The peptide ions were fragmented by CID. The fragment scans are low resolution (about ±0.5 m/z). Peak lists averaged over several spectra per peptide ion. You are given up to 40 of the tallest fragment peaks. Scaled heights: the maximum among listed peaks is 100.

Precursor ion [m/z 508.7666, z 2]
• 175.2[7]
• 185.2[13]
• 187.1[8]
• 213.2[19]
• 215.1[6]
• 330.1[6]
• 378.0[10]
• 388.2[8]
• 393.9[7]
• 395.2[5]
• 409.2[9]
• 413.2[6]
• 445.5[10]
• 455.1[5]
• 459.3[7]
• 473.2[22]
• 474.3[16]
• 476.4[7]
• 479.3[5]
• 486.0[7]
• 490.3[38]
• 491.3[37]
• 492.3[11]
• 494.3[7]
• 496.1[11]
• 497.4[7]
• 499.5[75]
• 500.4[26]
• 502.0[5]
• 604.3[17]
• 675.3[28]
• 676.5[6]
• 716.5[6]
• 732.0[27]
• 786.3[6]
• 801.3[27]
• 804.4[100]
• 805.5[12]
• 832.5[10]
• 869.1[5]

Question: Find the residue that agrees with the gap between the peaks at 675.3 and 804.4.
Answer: Between the peaks lies a gap of 129.1, matching glutamate (E), for which the residue mass is 129.0.

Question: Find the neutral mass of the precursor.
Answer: Take the m/z, subtract 1.00728, multiply what remains by 2, and you get 1015.519 Da.

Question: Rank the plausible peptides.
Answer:
  VLEASESGPK, 99%

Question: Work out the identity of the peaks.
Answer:
| m/z | ion |
|---|---|
| 185.2 | a2 |
| 213.2 | b2 |
| 388.2 | y4 |
| 395.2 | b4-H2O |
| 413.2 | b4 |
| 459.3 | y9(2+) |
| 499.5 | parent-H2O(2+) |
| 604.3 | y6 |
| 675.3 | y7 |
| 716.5 | b7 |
| 786.3 | y8-H2O |
| 804.4 | y8 |
| 805.5 | y8+i |

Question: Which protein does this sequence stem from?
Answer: mRNA cleavage and polyadenylation factor clp1 (clp1, Q10299), residues 339 to 348.

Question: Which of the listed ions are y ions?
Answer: y4, y6, y7, y8 and y9.